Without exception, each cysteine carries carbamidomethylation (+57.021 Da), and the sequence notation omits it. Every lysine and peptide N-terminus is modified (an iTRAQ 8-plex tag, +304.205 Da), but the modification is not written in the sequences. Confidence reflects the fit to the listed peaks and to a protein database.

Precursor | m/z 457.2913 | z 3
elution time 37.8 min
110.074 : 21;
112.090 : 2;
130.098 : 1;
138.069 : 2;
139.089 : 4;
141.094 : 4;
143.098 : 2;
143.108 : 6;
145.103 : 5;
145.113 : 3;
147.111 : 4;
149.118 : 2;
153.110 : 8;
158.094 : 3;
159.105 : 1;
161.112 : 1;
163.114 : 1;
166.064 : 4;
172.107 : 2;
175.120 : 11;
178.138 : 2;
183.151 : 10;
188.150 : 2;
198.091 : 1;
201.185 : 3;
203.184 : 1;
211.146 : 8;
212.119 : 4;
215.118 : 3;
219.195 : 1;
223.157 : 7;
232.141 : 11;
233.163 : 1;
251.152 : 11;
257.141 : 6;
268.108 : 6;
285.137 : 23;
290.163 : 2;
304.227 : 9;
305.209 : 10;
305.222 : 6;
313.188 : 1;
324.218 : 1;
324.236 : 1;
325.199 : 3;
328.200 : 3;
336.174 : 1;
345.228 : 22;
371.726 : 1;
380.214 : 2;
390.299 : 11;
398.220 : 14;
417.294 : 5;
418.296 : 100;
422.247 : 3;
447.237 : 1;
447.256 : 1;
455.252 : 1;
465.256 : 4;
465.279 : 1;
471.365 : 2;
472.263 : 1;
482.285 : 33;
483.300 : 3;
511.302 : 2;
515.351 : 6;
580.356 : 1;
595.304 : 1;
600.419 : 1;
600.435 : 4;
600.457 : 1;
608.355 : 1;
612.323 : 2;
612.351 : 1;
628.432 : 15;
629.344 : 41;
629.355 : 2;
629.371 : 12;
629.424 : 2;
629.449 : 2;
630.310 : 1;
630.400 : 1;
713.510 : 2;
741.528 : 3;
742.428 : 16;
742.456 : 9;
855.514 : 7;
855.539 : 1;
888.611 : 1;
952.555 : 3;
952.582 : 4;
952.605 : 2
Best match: LPLIFHLGR
Certainty: very strong, 99%
Modifications: only the fixed ones
Formula: C59[13C]7H108N17[15N]O13
Theoretical neutral mass: 1368.8548 Da
Error: -2.0 ppm
Backbone bonds with an ion: 8 of 8
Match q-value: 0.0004
Protein match: N-acetylgalactosamine-6-sulfatase (GALNS, A0ABI7WMC6)
Location: 449-457
Neutral mass: 1368.852 Da
Order taken from the database: none
Fragment matches: 175.120 (y1), 232.141 (y2), 345.228 (y3), 482.285 (y4), 629.355 (y5), 742.428 (y6), 371.726 (y6 2+), 855.514 (y7), 952.582 (y8), 418.296 (b1), 515.351 (b2), 628.432 (b3), 741.528 (b4), 158.094 (y1-NH3), 215.118 (y2-NH3), 328.200 (y3-NH3), 465.256 (y4-NH3), 612.323 (y5-NH3), 390.299 (a1), 600.435 (a3), 183.151 (int PL-CO), 211.146 (int PL), 223.157 (int HL-CO), 251.152 (int HL), 257.141 (int FH-CO), 285.137 (int FH), 398.220 (int IFH), 511.302 (int LIFH), 608.355 (int PLIFH), 110.074 (imm H)

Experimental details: Sample from Felis catus. Digest: trypsin. Tandem mass spectra were obtained on TripleTOF 5600.